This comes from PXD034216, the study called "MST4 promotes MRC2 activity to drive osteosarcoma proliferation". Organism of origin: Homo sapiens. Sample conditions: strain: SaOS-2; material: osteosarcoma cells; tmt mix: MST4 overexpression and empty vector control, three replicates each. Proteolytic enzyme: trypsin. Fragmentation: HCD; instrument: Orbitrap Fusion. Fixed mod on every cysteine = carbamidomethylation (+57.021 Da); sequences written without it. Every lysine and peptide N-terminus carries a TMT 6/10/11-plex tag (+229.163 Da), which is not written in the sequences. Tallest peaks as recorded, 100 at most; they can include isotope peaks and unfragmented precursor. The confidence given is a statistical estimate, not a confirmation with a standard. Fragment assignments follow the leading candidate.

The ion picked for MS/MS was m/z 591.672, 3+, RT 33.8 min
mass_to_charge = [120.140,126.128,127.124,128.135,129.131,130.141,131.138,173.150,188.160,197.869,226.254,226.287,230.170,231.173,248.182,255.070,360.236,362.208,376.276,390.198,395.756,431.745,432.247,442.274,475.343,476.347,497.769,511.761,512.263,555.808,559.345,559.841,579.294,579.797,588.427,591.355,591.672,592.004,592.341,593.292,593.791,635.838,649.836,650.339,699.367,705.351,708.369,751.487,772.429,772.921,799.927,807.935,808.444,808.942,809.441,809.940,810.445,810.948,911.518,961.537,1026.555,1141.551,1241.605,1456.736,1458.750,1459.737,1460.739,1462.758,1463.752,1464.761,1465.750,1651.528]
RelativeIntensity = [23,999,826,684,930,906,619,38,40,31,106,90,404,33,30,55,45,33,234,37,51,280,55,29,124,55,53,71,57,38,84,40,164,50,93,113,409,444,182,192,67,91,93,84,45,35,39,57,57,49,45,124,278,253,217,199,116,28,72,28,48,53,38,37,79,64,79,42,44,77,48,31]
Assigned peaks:
376.276	y1+ +K
475.343	y2+ +V
588.427	y3+ +L
751.487	y4+ +Y
911.518	y5+ +C
1026.555	y6+ +D
390.198	b1+ +C
431.745	b3++ +KD
511.761	b4++ +C
593.292	b5++ +Y
649.836	b6++ +L
699.367	b7++ +V
362.208	a1+
591.672	precursor+++
230.170	tag ion
126.128	reporter
127.124	reporter
128.135	reporter
129.131	reporter
130.141	reporter
131.138	reporter
231.173	tag ion 13C
432.247	b3++ 13C
476.347	y2+ 13C
512.263	b4++ 13C
592.004	precursor+++ 13C
592.341	precursor+++ 13C2
593.791	b5++ 13C
650.339	b6++ 13C
ID: CKDCYLVK [confident]
Calculated mass: 1771.9933 Da
Cleavages seen: 7 of 7
Organism: Homo sapiens